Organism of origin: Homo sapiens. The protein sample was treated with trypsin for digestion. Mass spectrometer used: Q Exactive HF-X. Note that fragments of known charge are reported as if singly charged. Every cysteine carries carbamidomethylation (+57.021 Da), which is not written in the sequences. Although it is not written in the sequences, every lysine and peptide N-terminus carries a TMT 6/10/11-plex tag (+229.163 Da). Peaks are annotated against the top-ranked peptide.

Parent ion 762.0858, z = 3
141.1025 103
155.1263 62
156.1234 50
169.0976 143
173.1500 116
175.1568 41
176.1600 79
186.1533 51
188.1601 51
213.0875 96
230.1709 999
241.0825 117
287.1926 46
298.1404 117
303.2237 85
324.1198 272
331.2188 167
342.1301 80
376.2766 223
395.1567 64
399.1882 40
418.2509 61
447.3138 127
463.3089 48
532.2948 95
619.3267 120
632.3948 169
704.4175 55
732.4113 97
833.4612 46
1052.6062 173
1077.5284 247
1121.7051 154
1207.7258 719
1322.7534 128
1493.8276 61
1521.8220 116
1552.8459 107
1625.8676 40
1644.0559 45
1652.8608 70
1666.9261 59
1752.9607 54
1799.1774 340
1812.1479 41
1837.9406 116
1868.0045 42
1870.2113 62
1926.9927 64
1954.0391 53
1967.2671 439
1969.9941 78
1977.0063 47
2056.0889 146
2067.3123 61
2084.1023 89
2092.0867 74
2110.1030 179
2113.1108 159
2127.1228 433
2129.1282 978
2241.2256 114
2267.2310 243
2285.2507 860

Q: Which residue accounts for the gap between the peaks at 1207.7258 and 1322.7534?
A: A residue mass of 115.0269, that of aspartate (D), matches the observed gap of 115.0276.

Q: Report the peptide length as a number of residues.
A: It has 15 residues.

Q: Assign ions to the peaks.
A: 230.17 (intact tag), 303.22 (a_1), 331.22 (b_1), 376.28 (y_1), 418.25 (b_2), 447.31 (y_2), 532.29 (b_3), 619.33 (b_4), 632.39 (y_4), 704.42 (a_5), 732.41 (b_5), 833.46 (b_6), 1077.53 (b_8), 1207.73 (y_7), 1322.75 (y_8), 1493.83 (a_10), 1521.82 (b_10), 1552.85 (y_10), 1652.86 (b_11), 1752.96 (y_12), 1837.94 (b_13), 1954.04 (y_14)

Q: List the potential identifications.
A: TSNSLTEDSKMANAK
Est. probability: 99%

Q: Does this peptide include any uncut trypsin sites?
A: n = 1; after K10.

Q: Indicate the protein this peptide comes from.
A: TP53-binding protein 1 (TP53BP1, Q12888), residues 859 to 873.

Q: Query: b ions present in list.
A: b1, b2, b3, b4, b5, b6, b8, b10, b11 and b13.